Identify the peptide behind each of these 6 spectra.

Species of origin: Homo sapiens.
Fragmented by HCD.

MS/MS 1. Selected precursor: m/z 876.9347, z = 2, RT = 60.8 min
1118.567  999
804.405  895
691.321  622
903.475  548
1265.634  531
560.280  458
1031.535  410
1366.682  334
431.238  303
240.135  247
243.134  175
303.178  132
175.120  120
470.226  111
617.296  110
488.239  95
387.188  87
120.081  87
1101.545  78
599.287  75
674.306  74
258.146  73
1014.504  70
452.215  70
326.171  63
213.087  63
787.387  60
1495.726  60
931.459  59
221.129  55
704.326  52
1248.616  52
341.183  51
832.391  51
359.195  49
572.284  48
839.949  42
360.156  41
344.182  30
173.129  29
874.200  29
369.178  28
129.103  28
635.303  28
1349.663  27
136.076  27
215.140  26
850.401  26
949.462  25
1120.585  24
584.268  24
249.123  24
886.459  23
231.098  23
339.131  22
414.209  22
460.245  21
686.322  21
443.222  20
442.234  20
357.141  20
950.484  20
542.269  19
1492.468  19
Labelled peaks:
mz,ion
175.120,y(1)+ +R
303.178,y(2)+ +Q
431.238,y(3)+ +Q
560.280,y(4)+ +E
691.321,y(5)+ +M
804.405,y(6)+ +L
903.475,y(7)+ +V
1031.535,y(8)+ +Q
1118.567,y(9)+ +S
1265.634,y(10)+ +F
1366.682,y(11)+ +T
1495.726,y(12)+ +E
258.146,b(3)+ +GSL
387.188,b(4)+ +E
488.239,b(5)+ +T
635.303,b(6)+ +F
850.401,b(8)+ +SQ
949.462,b(9)+ +V
414.209,y(3)-NH3+
542.269,y(4)-H2O+
1014.504,y(8)-NH3+
1101.545,y(9)-NH3+
1248.616,y(10)-NH3+
1349.663,y(11)-NH3+
240.135,b(3)-H2O+
369.178,b(4)-H2O+
470.226,b(5)-H2O+
617.296,b(6)-H2O+
704.326,b(7)-H2O+
832.391,b(8)-H2O+
931.459,b(9)-H2O+
359.195,a(4)+
460.245,a(5)+
213.087,int(ET-H2O)
215.140,int(LE-CO)
221.129,int(TF-CO)
231.098,int(ET)
243.134,int(LE)
249.123,int(TF)
326.171,int(LET-H2O)
344.182,int(LET)
120.081,F immonium
Plausible peptides:
1. GSLETFSQVLMEQQR | 99%
Chemical formula: C74H121N21O26S; Share of listed intensity explained: 90%; Order taken from the database: G1-L3

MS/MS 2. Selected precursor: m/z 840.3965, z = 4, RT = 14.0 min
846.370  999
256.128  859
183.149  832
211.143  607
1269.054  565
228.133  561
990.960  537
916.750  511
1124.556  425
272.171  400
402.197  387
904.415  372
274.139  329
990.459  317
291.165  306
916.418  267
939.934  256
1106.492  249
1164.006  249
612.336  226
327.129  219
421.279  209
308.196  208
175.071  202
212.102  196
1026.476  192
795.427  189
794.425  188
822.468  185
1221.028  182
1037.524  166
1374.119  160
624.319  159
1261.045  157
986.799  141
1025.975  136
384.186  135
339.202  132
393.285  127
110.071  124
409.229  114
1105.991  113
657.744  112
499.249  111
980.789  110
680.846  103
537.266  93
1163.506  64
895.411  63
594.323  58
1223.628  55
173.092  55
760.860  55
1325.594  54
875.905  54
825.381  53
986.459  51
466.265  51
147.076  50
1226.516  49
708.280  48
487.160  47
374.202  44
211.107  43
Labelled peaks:
mz,ion
272.171,y(2)+ +PR
409.229,y(3)+ +H
624.319,y(5)+ +TN
794.425,y(7)+ +GI
1037.524,y(9)+ +GW
1124.556,y(10)+ +S
1223.628,y(11)+ +V
680.846,y(12)++ +H
760.860,y(13)++ +C[Carbamidomethyl]
825.381,y(14)++ +E
875.905,y(15)++ +T
904.415,y(16)++ +G
939.934,y(17)++ +A
990.459,y(18)++ +T
1025.975,y(19)++ +A
1105.991,y(20)++ +C[Carbamidomethyl]
1163.506,y(21)++ +D
1269.054,y(23)++ +PN
846.370,y(23)+++
1325.594,y(24)++ +L
1374.119,y(25)++ +P
916.418,y(25)+++
986.459,y(27)+++ +PL
175.071,b(2)+ +SS
274.139,b(3)+ +V
402.197,b(4)+ +Q
499.249,b(5)+ +P
612.336,b(6)+ +L
822.468,b(8)+ +PL
895.411,y(16)-H2O++
256.128,b(3)-H2O+
384.186,b(4)-H2O+
594.323,b(6)-H2O+
147.076,a(2)+
374.202,a(4)+
173.092,int(AT)
183.149,int(PL-CO)
211.143,int(PL)
212.102,int(PN)
228.133,int(VQ)
308.196,int(PLP)
327.129,int(PND)
339.202,int(QPL)
421.279,int(PLPL)
487.160,int(PNDC[Carbamidomethyl])
537.266,int(PLPND)
110.071,H immonium
795.427,y(7)+ M+1
916.750,y(25)+++ M+1
986.799,y(27)+++ M+1
990.960,y(18)++ M+1
1026.476,y(19)++ M+1
1106.492,y(20)++ M+1
Plausible peptides:
1. SSVQPLPLPNDC[Carbamidomethyl]ATAGTEC[Carbamidomethyl]HVSGWGITNHPR | 99%
Chemical formula: C142H220N44O47S2; Share of listed intensity explained: 90%; Order taken from the database: P9-N10, G23-W24, G25-I26, T27-N28, P30-R31

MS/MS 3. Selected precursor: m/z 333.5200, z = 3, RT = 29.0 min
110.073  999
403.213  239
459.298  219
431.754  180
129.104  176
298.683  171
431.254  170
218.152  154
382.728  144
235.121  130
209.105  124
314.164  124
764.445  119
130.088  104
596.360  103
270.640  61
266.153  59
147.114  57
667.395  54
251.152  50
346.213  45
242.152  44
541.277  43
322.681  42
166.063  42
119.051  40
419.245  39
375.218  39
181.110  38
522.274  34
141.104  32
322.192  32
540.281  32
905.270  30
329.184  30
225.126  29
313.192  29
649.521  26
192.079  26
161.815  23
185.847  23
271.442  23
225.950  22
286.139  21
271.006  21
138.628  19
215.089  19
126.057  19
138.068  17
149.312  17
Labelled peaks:
mz,ion
147.114,y(1)+ +K
218.152,y(2)+ +A
346.213,y(3)+ +Q
459.298,y(4)+ +L
596.360,y(5)+ +H
298.683,y(5)++
667.395,y(6)+ +A
764.445,y(7)+ +P
382.728,y(7)++
431.254,y(8)++ +P
235.121,b(2)+ +HP
403.213,b(4)+ +PA
270.640,b(5)++ +H
129.104,y(1)-H2O+
130.088,y(1)-NH3+
329.184,y(3)-NH3+
314.164,b(3)-H2O+
375.218,a(4)+
181.110,int(AH-CO)
209.105,int(AH)
242.152,int(LQ)
251.152,int(HL)
266.153,int(PPA)
313.192,int(LQA)
322.192,int(AHL)
419.245,int(PAHL)
110.073,H immonium
431.754,y(8)++ M+1
Plausible peptides:
1. HPPAHLQAK | 90%
Chemical formula: C45H71N15O11; Share of listed intensity explained: 86%; Order taken from the database: none

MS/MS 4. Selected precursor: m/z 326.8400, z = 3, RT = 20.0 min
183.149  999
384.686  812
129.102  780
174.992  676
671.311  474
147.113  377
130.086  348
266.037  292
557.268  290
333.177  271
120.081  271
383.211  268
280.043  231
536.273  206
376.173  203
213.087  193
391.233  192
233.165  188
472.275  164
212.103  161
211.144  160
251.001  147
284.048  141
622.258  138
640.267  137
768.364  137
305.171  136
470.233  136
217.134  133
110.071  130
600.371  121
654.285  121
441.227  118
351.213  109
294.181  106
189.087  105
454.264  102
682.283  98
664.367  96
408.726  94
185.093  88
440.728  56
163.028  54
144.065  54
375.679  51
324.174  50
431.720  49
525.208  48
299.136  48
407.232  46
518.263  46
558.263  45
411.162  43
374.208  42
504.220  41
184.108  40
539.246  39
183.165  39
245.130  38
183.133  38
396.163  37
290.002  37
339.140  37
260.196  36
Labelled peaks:
mz,ion
147.113,y(1)+ +K
333.177,y(3)+ +GE
470.233,y(4)+ +H
557.268,y(5)+ +S
671.311,y(6)+ +N
768.364,y(7)+ +P
384.686,y(7)++
441.227,y(8)++ +L
211.144,b(2)+ +PL
129.102,y(1)-H2O+
130.086,y(1)-NH3+
654.285,y(6)-NH3+
375.679,y(7)-H2O++
376.173,y(7)-NH3++
183.149,a(2)+
184.108,int(PN-CO)
212.103,int(PN)
299.136,int(PNS)
339.140,int(NSH)
396.163,int(NSHG)
411.162,int(SHGE)
622.258,int(PNSHGE)
110.071,H immonium
Plausible peptides:
1. PLPNSHGEK | 99%
Chemical formula: C42H67N13O14; Share of listed intensity explained: 54%; Order taken from the database: G7-E8

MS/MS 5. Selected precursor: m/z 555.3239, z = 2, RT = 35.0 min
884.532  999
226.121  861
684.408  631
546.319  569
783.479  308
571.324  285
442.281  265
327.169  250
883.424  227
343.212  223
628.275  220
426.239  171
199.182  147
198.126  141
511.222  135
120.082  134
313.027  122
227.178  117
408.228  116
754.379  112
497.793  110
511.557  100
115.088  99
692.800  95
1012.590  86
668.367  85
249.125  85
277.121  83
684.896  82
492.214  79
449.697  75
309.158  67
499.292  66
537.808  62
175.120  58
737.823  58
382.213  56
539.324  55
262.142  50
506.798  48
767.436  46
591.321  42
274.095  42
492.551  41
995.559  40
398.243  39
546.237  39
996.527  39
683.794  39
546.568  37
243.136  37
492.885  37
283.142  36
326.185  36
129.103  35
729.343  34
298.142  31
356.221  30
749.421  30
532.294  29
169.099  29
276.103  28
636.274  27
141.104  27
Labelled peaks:
mz,ion
175.120,y(1)+ +R
343.212,y(3)+ +PA
442.281,y(4)+ +V
571.324,y(5)+ +E
684.408,y(6)+ +L
783.479,y(7)+ +V
884.532,y(8)+ +T
1012.590,y(9)+ +Q
506.798,y(9)++
226.121,b(2)+ +PQ
327.169,b(3)+ +T
426.239,b(4)+ +V
539.324,b(5)+ +L
668.367,b(6)+ +E
767.436,b(7)+ +V
326.185,y(3)-NH3+
995.559,y(9)-NH3+
497.793,y(9)-H2O++
309.158,b(3)-H2O+
408.228,b(4)-H2O+
749.421,b(7)-H2O+
198.126,a(2)+
398.243,a(4)+
546.319,precursor-H2O++
141.104,int(PA-CO)
169.099,int(PA)
243.136,int(LE)
Plausible peptides:
1. PQTVLEVPAR | 99%
Chemical formula: C49H84N14O15; Share of listed intensity explained: 67%; Order taken from the database: P8-A9

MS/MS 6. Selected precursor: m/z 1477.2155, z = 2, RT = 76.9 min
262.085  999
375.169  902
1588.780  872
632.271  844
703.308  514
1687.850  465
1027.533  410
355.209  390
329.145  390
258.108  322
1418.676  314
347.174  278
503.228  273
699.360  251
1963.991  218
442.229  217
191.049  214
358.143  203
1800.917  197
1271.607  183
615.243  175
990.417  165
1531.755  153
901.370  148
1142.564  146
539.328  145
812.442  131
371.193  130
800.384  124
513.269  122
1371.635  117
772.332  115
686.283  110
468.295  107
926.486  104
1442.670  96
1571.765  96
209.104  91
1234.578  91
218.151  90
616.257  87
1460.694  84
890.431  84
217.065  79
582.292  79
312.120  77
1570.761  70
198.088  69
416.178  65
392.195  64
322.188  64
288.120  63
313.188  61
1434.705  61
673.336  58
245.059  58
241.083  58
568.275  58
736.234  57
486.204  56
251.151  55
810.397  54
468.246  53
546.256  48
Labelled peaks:
mz,ion
218.151,y(2)+ +AK
355.209,y(3)+ +H
468.295,y(4)+ +I
539.328,y(5)+ +A
699.360,y(6)+ +C[Carbamidomethyl]
812.442,y(7)+ +L
926.486,y(8)+ +N
1027.533,y(9)+ +T
1142.564,y(10)+ +D
1271.607,y(11)+ +E
1418.676,y(12)+ +F
1531.755,y(13)+ +L
1588.780,y(14)+ +G
1687.850,y(15)+ +V
1800.917,y(16)+ +L
1963.991,y(17)+ +Y
191.049,b(1)+ +[Carbamyl]-M[Oxidation]
262.085,b(2)+ +A
375.169,b(3)+ +L
503.228,b(4)+ +Q
632.271,b(5)+ +E
703.308,b(6)+ +A
990.417,b(9)+ +SEA
1570.761,y(14)-H2O+
1571.765,y(14)-NH3+
198.088,b(2)-CH4SO+
486.204,b(4)-NH3+
568.275,b(5)-CH4SO+
615.243,b(5)-NH3+
686.283,b(6)-NH3+
772.332,b(7)-H2O+
901.370,b(8)-H2O+
347.174,a(3)+
209.104,int(HA)
251.151,int(IH)
258.108,int(QE)
288.120,int(EAS)
313.188,int(ALQ)
322.188,int(AIH)
329.145,int(QEA)
371.193,int(LQE)
416.178,int(QEAS)
442.229,int(ALQE)
Plausible peptides:
1. [Carbamyl]-M[Oxidation]ALQEASEAYLVGLFEDTNLC[Carbamidomethyl]AIHAK | 99%
Chemical formula: C128H201N33O43S2; Share of listed intensity explained: 86%; Order taken from the database: S7-A9, A25-K26